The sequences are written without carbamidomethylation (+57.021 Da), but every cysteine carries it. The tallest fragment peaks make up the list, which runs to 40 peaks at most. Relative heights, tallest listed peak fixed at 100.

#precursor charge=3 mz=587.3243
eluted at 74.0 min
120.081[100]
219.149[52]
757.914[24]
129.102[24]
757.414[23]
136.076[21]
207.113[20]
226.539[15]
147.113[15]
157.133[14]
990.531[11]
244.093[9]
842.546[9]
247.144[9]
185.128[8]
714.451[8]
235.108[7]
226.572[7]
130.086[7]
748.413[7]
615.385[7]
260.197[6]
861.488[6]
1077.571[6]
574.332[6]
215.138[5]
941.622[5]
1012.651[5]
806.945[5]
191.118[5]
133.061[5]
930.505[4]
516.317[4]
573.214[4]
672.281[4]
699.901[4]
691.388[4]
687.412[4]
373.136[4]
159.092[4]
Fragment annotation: immonium F = 120.081, y1-H2O = 129.102, y1-NH3 = 130.086, y1 = 147.113, int. AI-CO = 157.133, int. AI = 185.128, a2 = 219.149, int. DQ = 244.093, b2 = 247.144, y2 = 260.197, int. DQE = 373.136, y5 = 516.317, y6 = 615.385, y13-NH3 2+ = 691.388, y13 2+ = 699.901, y7 = 714.451, y14-H2O 2+ = 748.413, y14 2+ = 757.414, y14 2+ iso1 = 757.914, y15 2+ = 806.945, y8 = 842.546, y9 = 941.622, y10 = 1012.651
Assignment: FVDQEEAVKVVANAIK
How sure: almost certain, 99%
Next best: none
Modified residues: none
Elemental formula: C79H130N20O25
Calculated monoisotopic mass: 1758.9516 Da
Precursor error: -0.3 ppm
Intensity explained: 73%
Backbone bonds with an ion: 11 of 15
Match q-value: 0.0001
From protein: ATPase with chaperone activity, ATP-binding subunit (Ferpe_0227, H9UA35)
Species: Fervidobacterium pennivorans
Further peaks fit a co-eluting peptide: AYATFMFNELGDRVK [z=3] - b2 = 235.108, y5 = 574.332, y6 = 687.412, y8 = 930.505, y9 = 1077.571

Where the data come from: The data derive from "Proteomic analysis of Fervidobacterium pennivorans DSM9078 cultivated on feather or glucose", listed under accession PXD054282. The specimen is from Fervidobacterium pennivorans DSM 9078. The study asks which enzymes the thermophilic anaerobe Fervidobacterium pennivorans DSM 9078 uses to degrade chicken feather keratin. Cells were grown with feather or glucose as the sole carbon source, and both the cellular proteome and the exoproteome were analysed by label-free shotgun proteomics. The sample: strain: DSM 9078; genome: CP003260. The digesting enzyme was trypsin. What were the spectra measured on? Orbitrap Exploris 480.